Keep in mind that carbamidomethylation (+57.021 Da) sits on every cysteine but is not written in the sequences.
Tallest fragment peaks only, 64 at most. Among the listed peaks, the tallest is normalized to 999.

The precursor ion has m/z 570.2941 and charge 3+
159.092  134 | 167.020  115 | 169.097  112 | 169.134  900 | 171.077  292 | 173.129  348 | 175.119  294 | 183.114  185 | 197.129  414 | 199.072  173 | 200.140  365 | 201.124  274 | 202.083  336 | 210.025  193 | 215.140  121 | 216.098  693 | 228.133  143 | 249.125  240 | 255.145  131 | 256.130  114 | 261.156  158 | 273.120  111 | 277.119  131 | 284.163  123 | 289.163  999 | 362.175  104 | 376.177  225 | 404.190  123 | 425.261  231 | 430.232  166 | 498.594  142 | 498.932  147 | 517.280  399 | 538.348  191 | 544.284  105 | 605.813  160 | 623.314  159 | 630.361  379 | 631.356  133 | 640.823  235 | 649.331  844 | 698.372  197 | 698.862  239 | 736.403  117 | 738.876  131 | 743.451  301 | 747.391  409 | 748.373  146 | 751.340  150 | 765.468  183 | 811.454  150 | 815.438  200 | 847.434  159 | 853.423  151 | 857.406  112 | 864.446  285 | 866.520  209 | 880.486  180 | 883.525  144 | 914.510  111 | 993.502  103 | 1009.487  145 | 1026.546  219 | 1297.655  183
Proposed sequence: TNPVSSENHLILDNR, very strong, 99%
Modifications: none
Precursor mass error: +3.8 ppm
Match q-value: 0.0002
Measured neutral mass: 1707.860 Da
Order not fixed by the main ion series: T1-N2, S6-H9
Peak assignments: 175.119 = y1+, 199.072 = b2-NH3+, 216.098 = b2+, 284.163 = PVS internal, 289.163 = y2+, 404.190 = y3+, 498.594 = y13+++, 498.932 = y13+++ iso1, 517.280 = y4+, 605.813 = y10++, 630.361 = y5+, 640.823 = y11-NH3++, 649.331 = y11++, 698.862 = y12++, 738.876 = y13-NH3++, 743.451 = y6+, 747.391 = y13++, 1297.655 = y11+

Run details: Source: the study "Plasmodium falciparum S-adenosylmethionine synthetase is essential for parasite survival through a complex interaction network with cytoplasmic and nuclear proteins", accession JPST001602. The sample: organism: Plasmodium falciparum; strain: NF54; extract: streptavidin pull-down of biotinylated proteins; method: nanoLC-MS/MS Orbitrap Exploris 480 DDA positive mode. Proteolysis: trypsin. Fragmentation by HCD.